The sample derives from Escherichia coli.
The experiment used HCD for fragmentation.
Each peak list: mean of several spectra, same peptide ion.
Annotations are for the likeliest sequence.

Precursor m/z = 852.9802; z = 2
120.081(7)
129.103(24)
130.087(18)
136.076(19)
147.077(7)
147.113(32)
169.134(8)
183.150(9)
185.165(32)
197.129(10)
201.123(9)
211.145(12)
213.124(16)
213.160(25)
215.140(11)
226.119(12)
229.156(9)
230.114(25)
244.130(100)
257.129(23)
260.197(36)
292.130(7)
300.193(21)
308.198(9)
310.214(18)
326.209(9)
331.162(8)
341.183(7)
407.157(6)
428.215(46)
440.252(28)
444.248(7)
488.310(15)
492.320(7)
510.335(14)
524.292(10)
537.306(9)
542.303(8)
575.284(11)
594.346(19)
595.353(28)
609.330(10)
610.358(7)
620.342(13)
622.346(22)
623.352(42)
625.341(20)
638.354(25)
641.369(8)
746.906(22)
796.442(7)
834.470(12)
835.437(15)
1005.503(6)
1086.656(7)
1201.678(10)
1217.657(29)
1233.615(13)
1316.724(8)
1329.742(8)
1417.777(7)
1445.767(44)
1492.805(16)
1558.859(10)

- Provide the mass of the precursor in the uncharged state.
  1703.946 Da, from (m/z − 1.00728) × 2.

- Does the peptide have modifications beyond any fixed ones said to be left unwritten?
  Modifications to report: none.

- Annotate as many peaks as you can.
  147.113 is y1+ +K; 260.197 is y2+ +I; 488.310 is y4+ +VE; 1086.656 is y9+; 1201.678 is y10+ +D; 1329.742 is y11+ +Q; 1492.805 is y12+ +Y; 746.906 is y12++; 796.442 is y13++ +V; 213.160 is b2+ +IV; 1217.657 is b10+; 609.330 is b10++; 1316.724 is b11+ +V; 1445.767 is b12+ +E; 1558.859 is b13+ +I; 129.103 is y1-H2O+; 130.087 is y1-NH3+; 185.165 is a2+; 1417.777 is a12+; 407.157 is int(YQD); 136.076 is immonium Y

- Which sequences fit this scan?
  1. IVYQDLTRLDVEIK (confidence 99%)

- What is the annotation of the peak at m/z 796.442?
  m/z 796.442 represents y13++, namely the last 13 residues (VYQDLTRLDVEIK), charge 2+.